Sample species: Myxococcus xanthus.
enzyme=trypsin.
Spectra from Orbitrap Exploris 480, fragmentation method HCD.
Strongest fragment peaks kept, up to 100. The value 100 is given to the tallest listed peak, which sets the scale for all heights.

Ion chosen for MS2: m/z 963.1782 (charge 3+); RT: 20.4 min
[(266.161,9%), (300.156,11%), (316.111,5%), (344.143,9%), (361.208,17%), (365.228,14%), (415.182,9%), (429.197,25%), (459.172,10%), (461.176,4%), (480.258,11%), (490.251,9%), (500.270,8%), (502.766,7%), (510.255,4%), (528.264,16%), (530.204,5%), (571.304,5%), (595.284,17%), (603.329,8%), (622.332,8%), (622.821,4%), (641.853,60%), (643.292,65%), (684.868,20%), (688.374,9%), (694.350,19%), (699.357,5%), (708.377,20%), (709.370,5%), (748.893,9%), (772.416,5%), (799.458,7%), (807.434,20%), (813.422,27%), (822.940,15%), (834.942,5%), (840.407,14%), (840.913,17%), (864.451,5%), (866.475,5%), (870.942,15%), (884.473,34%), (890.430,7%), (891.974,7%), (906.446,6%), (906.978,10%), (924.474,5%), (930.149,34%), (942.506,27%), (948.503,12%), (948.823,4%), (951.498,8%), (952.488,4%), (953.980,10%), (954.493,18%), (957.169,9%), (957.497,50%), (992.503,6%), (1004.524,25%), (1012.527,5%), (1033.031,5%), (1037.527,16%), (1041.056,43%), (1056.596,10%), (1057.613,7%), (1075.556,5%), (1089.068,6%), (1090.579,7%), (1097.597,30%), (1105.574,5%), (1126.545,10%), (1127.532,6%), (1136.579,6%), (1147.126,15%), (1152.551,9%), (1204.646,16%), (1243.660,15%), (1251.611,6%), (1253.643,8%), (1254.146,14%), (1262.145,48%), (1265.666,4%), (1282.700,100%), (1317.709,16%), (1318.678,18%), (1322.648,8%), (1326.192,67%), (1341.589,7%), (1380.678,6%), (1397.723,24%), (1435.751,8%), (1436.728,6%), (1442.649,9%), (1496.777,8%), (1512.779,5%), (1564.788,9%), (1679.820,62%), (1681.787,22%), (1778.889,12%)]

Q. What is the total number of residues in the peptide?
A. Its length is 28 residues.

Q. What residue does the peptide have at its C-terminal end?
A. Asparagine (N).

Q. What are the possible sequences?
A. VHKDDVLGQLNRPATPAAPAQPAGPRPN
How sure: 99%

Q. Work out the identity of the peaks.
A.
266.161  internal-HK
365.228  b3
480.258  b4
502.766  y10²⁺
595.284  b5
622.332  y13²⁺
688.374  b12²⁺
694.350  b6
699.357  y15-H2O²⁺
708.377  y7
772.416  b14²⁺
807.434  b7
822.940  b15²⁺
834.942  y17²⁺
864.451  b8
884.473  y26³⁺
890.430  y9-NH3
891.974  y18²⁺
906.978  b17²⁺
942.506  b18²⁺
948.503  y19²⁺
957.169  parent-H2O³⁺
957.497  parent-NH3³⁺
992.503  b9
1004.524  y10
1012.527  y20²⁺
1041.056  y21²⁺
1075.556  y11
1089.068  y22-NH3²⁺
1090.579  b21²⁺
1097.597  y22²⁺
1147.126  y23²⁺
1204.646  y24²⁺
1243.660  y13
1253.643  y25-NH3²⁺
1254.146  y25-NH3²⁺ 13C
1262.145  y25²⁺
1317.709  y26-NH3²⁺
1326.192  y26²⁺
1397.723  y15-H2O
1512.779  y16